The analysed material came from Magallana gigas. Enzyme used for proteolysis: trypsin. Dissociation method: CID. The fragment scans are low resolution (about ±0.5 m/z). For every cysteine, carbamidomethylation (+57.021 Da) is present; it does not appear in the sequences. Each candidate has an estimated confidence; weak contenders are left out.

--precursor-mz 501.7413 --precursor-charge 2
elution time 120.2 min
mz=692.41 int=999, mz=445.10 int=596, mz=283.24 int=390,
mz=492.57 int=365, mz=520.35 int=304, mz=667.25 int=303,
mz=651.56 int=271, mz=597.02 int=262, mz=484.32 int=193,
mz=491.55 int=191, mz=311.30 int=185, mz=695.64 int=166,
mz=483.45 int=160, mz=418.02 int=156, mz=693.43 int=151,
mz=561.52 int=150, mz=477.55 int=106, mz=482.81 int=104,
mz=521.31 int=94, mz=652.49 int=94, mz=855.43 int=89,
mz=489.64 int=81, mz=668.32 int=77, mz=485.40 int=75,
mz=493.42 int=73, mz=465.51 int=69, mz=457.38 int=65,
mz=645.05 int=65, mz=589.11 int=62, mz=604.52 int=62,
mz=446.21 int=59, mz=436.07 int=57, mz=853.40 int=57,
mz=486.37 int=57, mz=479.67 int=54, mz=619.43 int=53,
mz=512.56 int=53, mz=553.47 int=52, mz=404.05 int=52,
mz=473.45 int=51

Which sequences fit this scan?
FYMDWLK
Confidence in the match: good, 95%

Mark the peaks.
283.24 a2, 311.30 b2, 492.57 precursor-H2O++, 561.52 y4, 692.41 y5, 693.43 y5 13C, 855.43 y6